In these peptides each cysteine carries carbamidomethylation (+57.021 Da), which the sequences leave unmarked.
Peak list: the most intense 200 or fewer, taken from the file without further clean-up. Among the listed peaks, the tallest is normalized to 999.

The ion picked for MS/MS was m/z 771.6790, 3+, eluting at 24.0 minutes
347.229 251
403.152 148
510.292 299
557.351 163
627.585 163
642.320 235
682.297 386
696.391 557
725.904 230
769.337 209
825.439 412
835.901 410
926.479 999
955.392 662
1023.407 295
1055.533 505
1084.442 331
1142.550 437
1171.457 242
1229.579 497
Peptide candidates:
#1 LHCQE[Methyl]SGEESSETESVYSLK, 80%
#2 other, 20%
Precursor neutral mass: 2312.015 Da
Peak assignments: y3 347.229; y4 510.292; b5 682.297; y6 696.391; b6 769.337; y7 825.439; y8 926.479; b8 955.392; y18-NH3^2 1023.407; y9 1055.533; b9 1084.442; y10 1142.550; b10 1171.457; y11 1229.579

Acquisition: Taxonomy: Arabidopsis thaliana. Recorded for this sample: material: rosette leaf, StrepTactin affinity eluate. Proteins were subjected to digestion with trypsin. Analysis was carried out on Q Exactive.